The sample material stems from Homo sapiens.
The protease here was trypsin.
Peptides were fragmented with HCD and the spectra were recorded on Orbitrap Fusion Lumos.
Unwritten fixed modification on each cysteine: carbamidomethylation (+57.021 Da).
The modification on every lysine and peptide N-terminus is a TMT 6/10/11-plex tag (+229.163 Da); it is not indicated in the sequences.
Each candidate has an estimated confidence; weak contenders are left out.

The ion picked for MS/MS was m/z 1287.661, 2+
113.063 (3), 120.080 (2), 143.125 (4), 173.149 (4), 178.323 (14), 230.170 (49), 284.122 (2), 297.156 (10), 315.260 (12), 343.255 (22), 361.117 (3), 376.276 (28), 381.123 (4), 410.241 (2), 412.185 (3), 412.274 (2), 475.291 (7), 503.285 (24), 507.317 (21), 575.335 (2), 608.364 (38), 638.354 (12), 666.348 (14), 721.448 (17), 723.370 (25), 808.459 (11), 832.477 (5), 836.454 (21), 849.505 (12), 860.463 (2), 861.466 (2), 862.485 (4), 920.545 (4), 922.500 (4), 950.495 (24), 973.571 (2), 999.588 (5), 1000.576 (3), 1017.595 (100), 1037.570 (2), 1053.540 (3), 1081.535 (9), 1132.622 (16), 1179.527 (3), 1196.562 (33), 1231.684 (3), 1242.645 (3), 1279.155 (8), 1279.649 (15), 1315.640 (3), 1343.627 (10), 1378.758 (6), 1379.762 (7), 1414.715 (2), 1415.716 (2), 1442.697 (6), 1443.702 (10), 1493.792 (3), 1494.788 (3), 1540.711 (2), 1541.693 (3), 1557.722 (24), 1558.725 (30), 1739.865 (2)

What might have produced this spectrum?
LCYGLNMDFVDPAQITMK
Reliability: 0.99

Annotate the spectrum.
120.080 imm(F); 230.170 whole tag; 284.122 internal DPA; 297.156 internal PAQ; 315.260 a1; 343.255 b1; 361.117 internal NMD; 376.276 y1; 381.123 internal CYG; 410.241 internal PAQI; 412.185 internal DPAQ; 475.291 a2; 503.285 b2; 507.317 y2; 608.364 y3; 638.354 a3; 666.348 b3; 721.448 y4; 723.370 b4; 808.459 a5; 832.477 y5-NH3; 836.454 b5; 849.505 y5; 920.545 y6; 922.500 a6; 950.495 b6; 999.588 y7-H2O; 1000.576 y7-NH3; 1017.595 y7; 1053.540 a7; 1081.535 b7; 1132.622 y8; 1179.527 b8-NH3; 1196.562 b8; 1231.684 y9; 1279.155 parent-NH3++; 1279.649 parent-NH3++ M+1; 1315.640 a9; 1343.627 b9; 1378.758 y10; 1379.762 y10 M+1; 1442.697 b10; 1443.702 b10 M+1; 1493.792 y11; 1494.788 y11 M+1; 1540.711 b11-NH3; 1557.722 b11; 1558.725 b11 M+1

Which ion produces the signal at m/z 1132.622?
m/z: 1132.622 | Ion: y8 | Description: the last 8 residues (DPAQITMK), charge 1+

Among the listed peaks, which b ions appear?
b1, b2, b3, b4, b5, b6, b7, b8, b9, b10 and b11.

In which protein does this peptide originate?
Ribonucleoside-diphosphate reductase large subunit (RRM1, P23921), residues 25 to 42.

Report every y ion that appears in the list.
y1, y2, y3, y4, y5, y6, y7, y8, y9, y10 and y11.